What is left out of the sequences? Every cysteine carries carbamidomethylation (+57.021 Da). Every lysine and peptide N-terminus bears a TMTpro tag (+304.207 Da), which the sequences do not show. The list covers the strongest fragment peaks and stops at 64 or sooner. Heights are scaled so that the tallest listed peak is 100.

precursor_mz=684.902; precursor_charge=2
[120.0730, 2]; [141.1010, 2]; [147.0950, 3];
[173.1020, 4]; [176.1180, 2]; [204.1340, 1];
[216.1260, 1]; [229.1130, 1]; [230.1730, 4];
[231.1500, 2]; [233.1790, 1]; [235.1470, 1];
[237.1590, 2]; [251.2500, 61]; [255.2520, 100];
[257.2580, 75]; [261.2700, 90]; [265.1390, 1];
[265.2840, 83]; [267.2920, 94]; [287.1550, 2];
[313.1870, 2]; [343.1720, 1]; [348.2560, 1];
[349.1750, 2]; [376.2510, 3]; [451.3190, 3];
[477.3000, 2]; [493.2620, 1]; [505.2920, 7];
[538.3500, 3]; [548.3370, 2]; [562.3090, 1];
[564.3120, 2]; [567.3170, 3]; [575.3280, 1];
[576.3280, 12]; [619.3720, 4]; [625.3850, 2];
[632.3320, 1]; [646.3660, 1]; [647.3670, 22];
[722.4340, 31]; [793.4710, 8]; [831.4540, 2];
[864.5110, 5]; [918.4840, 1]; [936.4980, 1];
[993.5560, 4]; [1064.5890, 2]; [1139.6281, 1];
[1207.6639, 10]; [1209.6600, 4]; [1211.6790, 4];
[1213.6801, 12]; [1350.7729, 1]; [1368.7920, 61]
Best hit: AEAAPSSK
Conf.: very likely, 90%
Modified residues: only the fixed ones
Formula: C47[13C]14H103N11[15N]4O19
Monoisotopic mass: 1367.7906 Da
Explained intensity: 23%
Cleavages seen: 7 of 7
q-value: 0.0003
Protein's organism: Cricetulus griseus
Observed mass: 1367.789 Da
Peptide ends: one end was not made by the enzyme
Residues the ladder does not order: none
Peak labels: 348.26 a1, 376.25 b1, 451.32 y1, 477.30 a2, 505.29 b2, 538.35 y2, 548.34 a3, 576.33 b3, 619.37 a4, 625.39 y3, 647.37 b4, 722.43 y4, 793.47 y5, 831.45 b6, 864.51 y6, 918.48 b7, 993.56 y7, 1368.79 precursor

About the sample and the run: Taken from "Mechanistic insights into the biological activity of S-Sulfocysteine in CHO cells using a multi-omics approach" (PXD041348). The sample derives from Cricetulus griseus. Sample conditions: run type: fraction series; strain: CHO-K1 GS; material: cells; extract: tryptic peptides, high pH reversed-phase fraction; fraction: fraction 2. Proteolytic enzyme: trypsin. Acquisition instrument: timsTOF Pro.